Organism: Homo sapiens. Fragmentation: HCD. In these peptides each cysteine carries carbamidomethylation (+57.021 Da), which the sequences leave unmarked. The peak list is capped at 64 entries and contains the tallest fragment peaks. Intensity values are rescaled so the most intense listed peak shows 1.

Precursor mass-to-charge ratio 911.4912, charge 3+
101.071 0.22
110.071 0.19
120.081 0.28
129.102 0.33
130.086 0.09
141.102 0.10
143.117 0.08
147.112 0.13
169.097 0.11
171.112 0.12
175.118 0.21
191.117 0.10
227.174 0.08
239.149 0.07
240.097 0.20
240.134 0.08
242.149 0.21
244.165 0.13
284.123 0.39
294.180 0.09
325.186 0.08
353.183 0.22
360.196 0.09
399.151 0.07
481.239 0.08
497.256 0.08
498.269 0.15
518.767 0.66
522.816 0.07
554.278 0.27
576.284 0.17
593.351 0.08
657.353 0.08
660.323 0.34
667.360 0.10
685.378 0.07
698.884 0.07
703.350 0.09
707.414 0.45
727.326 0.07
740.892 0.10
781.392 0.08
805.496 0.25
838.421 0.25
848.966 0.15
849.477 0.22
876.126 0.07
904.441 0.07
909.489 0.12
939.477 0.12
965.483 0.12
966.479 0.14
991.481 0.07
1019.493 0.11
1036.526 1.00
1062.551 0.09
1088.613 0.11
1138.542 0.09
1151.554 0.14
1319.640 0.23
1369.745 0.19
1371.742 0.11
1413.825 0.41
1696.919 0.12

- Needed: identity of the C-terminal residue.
  Arginine (R).

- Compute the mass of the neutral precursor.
  Neutral mass = 3 × (m/z − 1.00728) = 2731.452 Da.

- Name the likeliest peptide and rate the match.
  (-17.03)-QQLQKPRPIILDPADPTGNLGHNAR
Reliability: firm, 99%
Close rivals: none close

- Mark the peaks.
    1036.526 y10
  518.767 y10(2+)
  707.414 b12(2+)
  1413.825 b12
  284.123 int(DPA)
  660.323 y13(2+)
  554.278 y5
  838.421 y8
  1319.640 y13
  101.071 Q immonium
  353.183 b3
  175.118 y1
  242.149 int(QL)
  240.097 b2
  110.071 H immonium
  576.284 y11(2+)
  848.966 b15(2+)
  1151.554 y11
  171.112 int(LG)
  1696.919 b15
  939.477 y9
  169.097 int(PA)
  1019.493 y10-NH3
  141.102 int(PA-CO)
  667.360 y6
  360.196 y3
  1062.551 y20(2+)
  593.351 b10(2+)
  325.186 a3
  481.239 b4
  143.117 int(LG-CO)
  227.174 int(II)
  781.392 y7
  497.256 y4
  399.151 int(DPAD)

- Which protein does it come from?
  2'-5'-oligoadenylate synthase 3 (OAS3, Q9Y6K5), residues 1029 to 1053.